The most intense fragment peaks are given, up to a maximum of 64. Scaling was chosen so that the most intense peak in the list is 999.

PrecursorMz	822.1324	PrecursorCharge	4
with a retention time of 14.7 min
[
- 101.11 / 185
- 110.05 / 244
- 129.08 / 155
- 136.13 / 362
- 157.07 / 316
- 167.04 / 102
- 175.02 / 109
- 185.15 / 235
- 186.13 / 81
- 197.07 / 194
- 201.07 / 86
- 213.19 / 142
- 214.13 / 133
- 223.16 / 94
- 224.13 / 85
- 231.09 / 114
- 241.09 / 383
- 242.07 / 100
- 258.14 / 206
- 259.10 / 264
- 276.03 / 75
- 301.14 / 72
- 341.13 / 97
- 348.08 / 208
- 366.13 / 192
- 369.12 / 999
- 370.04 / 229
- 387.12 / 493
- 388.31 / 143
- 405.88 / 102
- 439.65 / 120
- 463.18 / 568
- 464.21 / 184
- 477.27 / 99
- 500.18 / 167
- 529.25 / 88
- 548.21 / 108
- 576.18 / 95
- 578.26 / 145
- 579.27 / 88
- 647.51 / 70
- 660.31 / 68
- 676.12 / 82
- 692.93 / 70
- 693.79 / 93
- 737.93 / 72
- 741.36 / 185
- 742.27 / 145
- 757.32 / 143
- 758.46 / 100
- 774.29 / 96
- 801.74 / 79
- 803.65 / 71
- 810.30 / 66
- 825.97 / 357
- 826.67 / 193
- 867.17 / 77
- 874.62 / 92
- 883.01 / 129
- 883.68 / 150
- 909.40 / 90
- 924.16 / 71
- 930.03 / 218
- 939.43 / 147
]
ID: EEQLPSYDLYAVINHYGGMIGGHYTAC(+57.02)AR
Confidence in the match: almost certain
Competing matches: none in contention
Modified residues: carbamidomethylation on C27; Precursor mass error: -0.4 ppm; Explained intensity: 49%; Backbone bonds with an ion: 14 of 28; Measured neutral mass: 3284.500 Da
Annotation:
| m/z | ion |
|---|---|
| 369.12 | b3-H2O |
| 387.12 | b3 |
| 241.09 | b2-H2O |
| 136.13 | imm Y |
| 825.97 | y15++ |
| 157.07 | y1-H2O |
| 259.10 | b2 |
| 110.05 | imm H |
| 370.04 | b3-H2O M+1 |
| 741.36 | y6 |
| 500.18 | b4 |
| 939.43 | y17++ |
| 578.26 | y5 |
| 757.32 | y14++ |
| 388.31 | b3 M+1 |
| 883.01 | y16++ |
| 439.65 | y7++ |
| 231.09 | a2 |
| 175.02 | y1 |
| 477.27 | y4 |
| 737.93 | y20+++ |
| 647.51 | y12++ |

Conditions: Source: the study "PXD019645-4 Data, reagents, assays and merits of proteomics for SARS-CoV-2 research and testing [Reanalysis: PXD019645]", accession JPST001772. Proteolytic enzyme: trypsin. MS/MS acquired on Orbitrap Fusion Lumos. Fragment masses are of low resolution, good to about 0.5 m/z.